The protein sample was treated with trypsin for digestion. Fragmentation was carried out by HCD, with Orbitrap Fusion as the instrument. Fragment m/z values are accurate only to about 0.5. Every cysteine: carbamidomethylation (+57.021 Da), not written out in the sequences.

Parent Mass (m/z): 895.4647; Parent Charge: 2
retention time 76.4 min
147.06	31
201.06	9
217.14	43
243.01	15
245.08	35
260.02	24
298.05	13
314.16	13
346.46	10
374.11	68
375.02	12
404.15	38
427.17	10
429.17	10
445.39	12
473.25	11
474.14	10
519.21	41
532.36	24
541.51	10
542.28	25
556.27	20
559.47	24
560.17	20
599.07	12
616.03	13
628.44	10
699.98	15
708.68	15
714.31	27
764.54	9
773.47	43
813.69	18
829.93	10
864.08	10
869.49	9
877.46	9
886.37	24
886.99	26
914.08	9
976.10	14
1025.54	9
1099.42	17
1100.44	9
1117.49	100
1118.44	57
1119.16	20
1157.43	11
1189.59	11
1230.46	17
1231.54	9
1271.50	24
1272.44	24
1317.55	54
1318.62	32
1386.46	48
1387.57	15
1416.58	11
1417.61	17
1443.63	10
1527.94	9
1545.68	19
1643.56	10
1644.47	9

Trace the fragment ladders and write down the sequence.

The neutral mass is 1788.915 Da for the 2+ precursor at m/z 895.4647.

y ions, from the C-terminus, starting at water plus a proton (19.018):
y1 147.06: +128.04 = K/Q
y2 260.02: +112.96 = L/I
y4 404.15: +144.13 = a gap that could be G + S
y5 519.21: +115.06 = D
y ion 1117.49: +598.28 = an open gap
y ion 1230.46: +112.97 = L/I
y ion 1317.55: +87.09 = S
y ion 1416.58: +99.03 = V
y ion 1545.68: +129.10 = E
Last y ion to whole peptide (MH+): 244.24 = a gap that could be D + E, or F + P, or L/I + M, or M(+15.99) + P

Beginning at a proton (1.007), read the b ions from the N-terminus:
b2 245.08: +244.07 = a gap that could be D + E, or F + P, or L/I + M, or M(+15.99) + P
b3 374.11: +129.03 = E
b4 473.25: +99.14 = V
b5 560.17: +86.92 = S
b ion 869.49: +309.32 = an open gap
b ion 1025.54: +156.05 = R
b ion 1271.50: +245.96 = a gap that could be D + M, or F + V, or M(+15.99) + V
b ion 1386.46: +114.96 = D
b ion 1443.63: +57.17 = G
From: last b ion; to: whole peptide (MH+ - H2O); difference: 328.28 = an open gap

Between the cleavages of b 869.49 and y 1117.49, by the precursor mass: 196.05 = a gap that could be P + V
Between the cleavages of b 1443.63 and y 260.02, by the precursor mass: 87.28 = S

So far the sequence reads [244.07]EVSL[196.05]R[245.96]DGSL(K/Q), with masses in place of the unread parts. L = Leu or Ile.

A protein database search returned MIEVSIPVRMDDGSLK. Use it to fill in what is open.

244.07 = MI (calculated 244.125)
196.05 = PV (calculated 196.121)
245.96 = MD (calculated 246.067)
Its calculated mass is 1788.911 Da, and the precursor gives 1788.915.

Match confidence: 99%
Interpreted peaks: {"147.06": "y1 +K", "260.02": "y2 +L", "404.15": "y4 +GS", "519.21": "y5 +D", "1117.49": "y10", "559.47": "y10^2", "1230.46": "y11 +I", "1317.55": "y12 +S", "1416.58": "y13 +V", "1545.68": "y14 +E", "773.47": "y14^2", "829.93": "y15^2 +I", "245.08": "b2 +MI", "374.11": "b3 +E", "473.25": "b4 +V", "560.17": "b5 +S", "869.49": "b8 +IPV", "1025.54": "b9 +R", "1271.50": "b11 +MD", "1386.46": "b12 +D", "1443.63": "b13 +G", "243.01": "y2-17", "1099.42": "y10-18", "542.28": "b5-18", "217.14": "a2", "886.37": "parent-18^2", "375.02": "b3 isotope", "1118.44": "y10 isotope", "1231.54": "y11 isotope", "1318.62": "y12 isotope", "1387.57": "b12 isotope"}